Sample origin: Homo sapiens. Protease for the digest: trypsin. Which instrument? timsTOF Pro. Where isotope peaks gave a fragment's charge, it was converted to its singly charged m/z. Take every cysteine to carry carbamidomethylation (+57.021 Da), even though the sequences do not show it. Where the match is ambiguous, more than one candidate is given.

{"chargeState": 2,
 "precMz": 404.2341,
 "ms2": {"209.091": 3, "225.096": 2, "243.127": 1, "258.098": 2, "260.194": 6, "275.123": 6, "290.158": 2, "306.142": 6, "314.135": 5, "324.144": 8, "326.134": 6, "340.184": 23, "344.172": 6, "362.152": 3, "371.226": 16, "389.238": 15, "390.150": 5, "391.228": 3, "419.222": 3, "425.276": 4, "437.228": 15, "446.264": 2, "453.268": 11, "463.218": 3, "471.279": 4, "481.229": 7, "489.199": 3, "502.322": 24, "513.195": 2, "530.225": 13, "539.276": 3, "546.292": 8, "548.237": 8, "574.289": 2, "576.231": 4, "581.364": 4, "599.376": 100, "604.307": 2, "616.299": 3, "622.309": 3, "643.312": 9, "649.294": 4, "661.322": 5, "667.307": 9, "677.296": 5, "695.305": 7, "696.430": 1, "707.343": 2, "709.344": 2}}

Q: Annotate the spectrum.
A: 599.376 y_5 | 502.322 y_4 | 340.184 int(PLE) | 371.226 y_3-H2O | 389.238 y_3 | 453.268 int(PLEL) | 260.194 y_2 | 306.142 b_3 | 581.364 y_5-H2O | 419.222 b_4 | 209.091 b_2 | 696.430 y_6

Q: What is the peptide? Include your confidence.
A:
1. (pyro)-EPPLELK | highly likely

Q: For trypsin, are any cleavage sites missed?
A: None.

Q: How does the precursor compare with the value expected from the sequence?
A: Expected m/z 404.2342; deviation -0.2 ppm.

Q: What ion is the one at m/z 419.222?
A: m/z 419.222 is labelled b_4, which refers to the first 4 residues (EPPL), charge 1+.

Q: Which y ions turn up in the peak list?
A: y2, y3, y4, y5 and y6.